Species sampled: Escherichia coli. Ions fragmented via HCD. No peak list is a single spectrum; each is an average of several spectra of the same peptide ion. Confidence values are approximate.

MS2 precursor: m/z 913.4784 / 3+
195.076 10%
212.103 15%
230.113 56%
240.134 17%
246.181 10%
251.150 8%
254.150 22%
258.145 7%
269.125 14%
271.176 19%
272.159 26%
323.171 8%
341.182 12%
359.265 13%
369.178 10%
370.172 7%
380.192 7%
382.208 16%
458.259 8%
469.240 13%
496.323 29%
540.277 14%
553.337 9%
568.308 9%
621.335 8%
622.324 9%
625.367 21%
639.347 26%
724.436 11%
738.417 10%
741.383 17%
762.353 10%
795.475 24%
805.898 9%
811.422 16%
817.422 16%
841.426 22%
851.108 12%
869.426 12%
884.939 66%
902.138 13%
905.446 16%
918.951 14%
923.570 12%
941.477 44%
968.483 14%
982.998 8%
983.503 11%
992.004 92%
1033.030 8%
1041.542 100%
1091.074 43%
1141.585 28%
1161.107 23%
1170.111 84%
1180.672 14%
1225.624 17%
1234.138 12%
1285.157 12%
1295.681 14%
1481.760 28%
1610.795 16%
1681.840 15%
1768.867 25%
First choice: GLTQGTVVTISAEGEDEQKAVEHLVK, 0.99
PTMs: none; Molecular formula: C117H196N32O43; Theoretical neutral mass: 2737.4134 Da; Bonds covered: 20 of 25; Protein: Phosphocarrier protein HPr (ptsH, P0AA04); Residues whose order the peaks leave open: G1-T3, G14-E15, E17-Q18, V25-K26
Peak assignments:
ion	m/z
internal TQ-H2O	212.10
internal TQ	230.11
internal GTV-H2O	240.13
y2+	246.18
internal HL	251.15
b3-H2O+	254.15
internal GTV	258.15
b3+	272.16
y3+	359.27
internal EHL	380.19
b4-H2O+	382.21
y4+	496.32
b6-H2O+	540.28
y5+	625.37
b7-H2O+	639.35
y6+	724.44
b8-H2O+	738.42
y13++	741.38
y7+	795.48
y14++	805.90
y15++	841.43
y16++	884.94
y8+	923.57
y17++	941.48
y18-H2O++	983.00
y18-NH3++	983.50
y18++	992.00
y19-NH3++	1033.03
y19++	1041.54
y20++	1091.07
y21++	1141.59
y22-H2O++	1161.11
y22++	1170.11
y10+	1180.67
y23-NH3++	1225.62
y23++	1234.14
y11+	1295.68
y13+	1481.76
y14+	1610.80
y15+	1681.84
y16+	1768.87